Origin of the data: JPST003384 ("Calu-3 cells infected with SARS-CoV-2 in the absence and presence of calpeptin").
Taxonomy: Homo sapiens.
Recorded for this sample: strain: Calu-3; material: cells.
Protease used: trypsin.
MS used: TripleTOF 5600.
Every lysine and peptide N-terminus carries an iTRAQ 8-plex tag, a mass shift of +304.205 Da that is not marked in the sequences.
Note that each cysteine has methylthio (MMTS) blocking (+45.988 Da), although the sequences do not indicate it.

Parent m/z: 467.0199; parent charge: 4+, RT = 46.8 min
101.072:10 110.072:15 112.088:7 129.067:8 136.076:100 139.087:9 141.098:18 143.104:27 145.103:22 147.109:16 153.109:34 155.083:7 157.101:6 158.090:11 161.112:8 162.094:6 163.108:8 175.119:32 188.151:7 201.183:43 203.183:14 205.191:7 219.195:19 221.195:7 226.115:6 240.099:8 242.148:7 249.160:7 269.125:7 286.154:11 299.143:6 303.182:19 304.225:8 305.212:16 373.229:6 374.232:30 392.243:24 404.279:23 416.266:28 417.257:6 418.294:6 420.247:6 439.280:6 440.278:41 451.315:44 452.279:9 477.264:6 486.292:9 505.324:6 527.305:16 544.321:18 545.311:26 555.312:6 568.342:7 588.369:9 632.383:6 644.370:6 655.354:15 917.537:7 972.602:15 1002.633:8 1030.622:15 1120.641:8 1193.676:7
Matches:
#1 VIDRELYQQLQR (confident)
Modifications: only the fixed ones; Precursor mass error: +1.7 ppm; Matched intensity: 35%; Source protein: Plectin (PLEC, Q15149); Position in protein: 3128-3139; Taxon: Homo sapiens
Interpreted peaks: 101.072 [immonium Q], 112.088 [immonium R-NH3], 136.076 [immonium Y], 158.090 [y1-NH3], 175.119 [y1], 286.154 [y2-NH3], 303.182 [y2], 305.212 [whole tag], 404.279 [b1], 416.266 [y3], 544.321 [y4], 632.383 [b3], 655.354 [y5-NH3], 917.537 [b5], 1002.633 [a6], 1030.622 [b6], 1193.676 [b7]